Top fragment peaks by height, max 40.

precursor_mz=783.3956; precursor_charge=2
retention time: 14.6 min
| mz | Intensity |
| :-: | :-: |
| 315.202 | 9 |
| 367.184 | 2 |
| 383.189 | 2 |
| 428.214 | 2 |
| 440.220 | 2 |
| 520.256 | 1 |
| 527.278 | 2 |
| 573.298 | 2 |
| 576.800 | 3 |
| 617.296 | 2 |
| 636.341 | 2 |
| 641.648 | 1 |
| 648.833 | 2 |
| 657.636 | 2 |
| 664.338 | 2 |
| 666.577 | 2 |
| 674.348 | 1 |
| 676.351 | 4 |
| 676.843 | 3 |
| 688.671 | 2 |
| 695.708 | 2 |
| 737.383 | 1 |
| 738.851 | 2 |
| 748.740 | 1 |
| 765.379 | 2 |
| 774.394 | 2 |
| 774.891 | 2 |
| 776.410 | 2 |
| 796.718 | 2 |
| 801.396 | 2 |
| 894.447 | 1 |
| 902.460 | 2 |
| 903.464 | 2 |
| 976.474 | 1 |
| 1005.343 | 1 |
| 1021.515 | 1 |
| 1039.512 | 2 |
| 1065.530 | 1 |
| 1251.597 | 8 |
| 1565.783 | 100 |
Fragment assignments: 315.20 [y3 +PAK], 801.40 [y8], 902.46 [y9 +T], 1039.51 [y10 +H], 520.26 [y10^2], 576.80 [y11^2 +L], 676.35 [y13^2 +QA], 527.28 [b5], 664.34 [b6 +H], 765.38 [b7 +T], 1065.53 [b10 +QTA], 1251.60 [b12 +AD], 1021.52 [y10-18], 976.47 [b9-18], 617.30 [b12-18^2], 636.34 [a6], 774.39 [parent-18^2], 774.89 [parent-17^2], 1565.78 [parent], 428.21 [int(DQAL)]
Candidates, best first:
- VDQALHTQTAADPAK (99%)
Mods: none; Calculated monoisotopic mass: 1564.7845 Da; Error: -5.0 ppm; Matched intensity: 81%; Backbone bonds with an ion: 7 of 14; Organism: Bos taurus; Measured neutral mass: 1564.777 Da; Order taken from the database: V1-D2, Q3-A4, Q8-A10, A11-D12, P13-K15

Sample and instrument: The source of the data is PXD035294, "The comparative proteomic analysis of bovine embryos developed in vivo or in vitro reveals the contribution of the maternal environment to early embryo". Origin (species): Bos taurus. Protease used: trypsin. The spectra were recorded on timsTOF.